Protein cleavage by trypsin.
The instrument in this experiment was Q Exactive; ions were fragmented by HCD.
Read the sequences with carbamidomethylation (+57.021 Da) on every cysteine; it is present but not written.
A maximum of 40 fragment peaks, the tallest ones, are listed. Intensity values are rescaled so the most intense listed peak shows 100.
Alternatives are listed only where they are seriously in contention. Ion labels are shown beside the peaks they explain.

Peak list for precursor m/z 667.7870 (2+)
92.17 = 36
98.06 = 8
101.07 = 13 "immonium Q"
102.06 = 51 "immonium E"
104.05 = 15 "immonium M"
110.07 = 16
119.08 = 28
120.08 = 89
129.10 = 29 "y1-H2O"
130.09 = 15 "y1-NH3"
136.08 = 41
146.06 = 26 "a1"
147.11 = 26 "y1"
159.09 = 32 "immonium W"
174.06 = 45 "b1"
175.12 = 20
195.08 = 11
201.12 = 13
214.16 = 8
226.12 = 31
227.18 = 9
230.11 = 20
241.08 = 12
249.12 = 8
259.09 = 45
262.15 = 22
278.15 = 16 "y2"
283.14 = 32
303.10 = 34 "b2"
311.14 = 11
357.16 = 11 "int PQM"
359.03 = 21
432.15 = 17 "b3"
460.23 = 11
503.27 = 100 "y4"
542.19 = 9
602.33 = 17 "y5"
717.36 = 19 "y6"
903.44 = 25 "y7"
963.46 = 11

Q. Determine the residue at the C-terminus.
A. K, that is, lysine.

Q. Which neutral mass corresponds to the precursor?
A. 1333.559 Da, from (m/z − 1.00728) × 2.

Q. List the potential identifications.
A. [Acetyl]-MEEWDVPQMK - strong, 90%

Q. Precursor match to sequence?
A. Calc. m/z 667.7914, error -6.6 ppm.

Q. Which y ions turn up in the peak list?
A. y1, y2, y4, y5, y6 and y7.

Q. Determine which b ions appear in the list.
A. b1, b2 and b3.

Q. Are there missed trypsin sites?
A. Missed cleavages: none.